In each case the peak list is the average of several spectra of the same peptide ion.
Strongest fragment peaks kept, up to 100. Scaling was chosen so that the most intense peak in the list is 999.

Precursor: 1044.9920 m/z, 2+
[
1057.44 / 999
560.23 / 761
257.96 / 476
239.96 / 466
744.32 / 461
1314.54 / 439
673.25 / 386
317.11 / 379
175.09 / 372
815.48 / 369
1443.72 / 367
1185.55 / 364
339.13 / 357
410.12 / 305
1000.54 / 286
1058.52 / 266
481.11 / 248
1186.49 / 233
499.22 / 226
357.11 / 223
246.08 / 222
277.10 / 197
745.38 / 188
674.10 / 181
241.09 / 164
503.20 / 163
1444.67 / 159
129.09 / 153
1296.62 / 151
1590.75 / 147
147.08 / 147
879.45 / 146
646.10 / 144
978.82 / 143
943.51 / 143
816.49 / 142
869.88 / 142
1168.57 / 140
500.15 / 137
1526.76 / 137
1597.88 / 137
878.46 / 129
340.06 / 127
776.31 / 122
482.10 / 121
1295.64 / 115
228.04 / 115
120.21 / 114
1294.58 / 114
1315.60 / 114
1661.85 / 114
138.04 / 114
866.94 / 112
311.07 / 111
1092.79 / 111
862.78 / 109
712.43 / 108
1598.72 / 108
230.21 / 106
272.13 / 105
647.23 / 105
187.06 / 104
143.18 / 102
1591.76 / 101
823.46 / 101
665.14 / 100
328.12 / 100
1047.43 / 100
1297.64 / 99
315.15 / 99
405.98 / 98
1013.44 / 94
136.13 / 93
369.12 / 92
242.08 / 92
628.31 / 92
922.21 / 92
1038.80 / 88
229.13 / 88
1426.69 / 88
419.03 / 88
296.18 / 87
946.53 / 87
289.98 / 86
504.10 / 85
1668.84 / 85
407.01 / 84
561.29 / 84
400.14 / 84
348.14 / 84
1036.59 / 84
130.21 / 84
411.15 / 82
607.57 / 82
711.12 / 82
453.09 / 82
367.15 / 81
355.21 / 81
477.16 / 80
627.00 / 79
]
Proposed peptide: EQVAAM[Oxidation]EEQGGQAALGWAAR
Est. probability: 99%
PTMs: oxidation on M6
Formula: C87H137N27O31S
Calculated mass: 2087.9695 Da
Backbone bonds with an ion: 18 of 19
Residues whose order the peaks leave open: E1-Q2
Ions assigned:
175.09	y1
228.04	y2-H2O
239.96	b2-H2O
246.08	y2
257.96	b2
317.11	y3
339.13	b3-H2O
357.11	b3
400.14	a4
410.12	b4-H2O
481.11	b5-H2O
499.22	b5
503.20	y4
560.23	y5
561.29	y5 M+1
628.31	b6-H2O
646.10	b6
673.25	y6
674.10	y6 M+1
744.32	y7
745.38	y7 M+1
815.48	y8
816.49	y8 M+1
866.94	y17²⁺
943.51	y9
1000.54	y10
1057.44	y11
1058.52	y11 M+1
1168.57	y12-NH3
1185.55	y12
1186.49	y12 M+1
1296.62	y13-H2O
1297.64	y13-H2O M+1
1314.54	y13
1315.60	y13 M+1
1443.72	y14
1444.67	y14 M+1
1590.75	y15
1591.76	y15 M+1
1661.85	y16

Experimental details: Source species: Zea mays. Peptide fragmentation: HCD. MS2 resolution: low (0.5 m/z tolerance).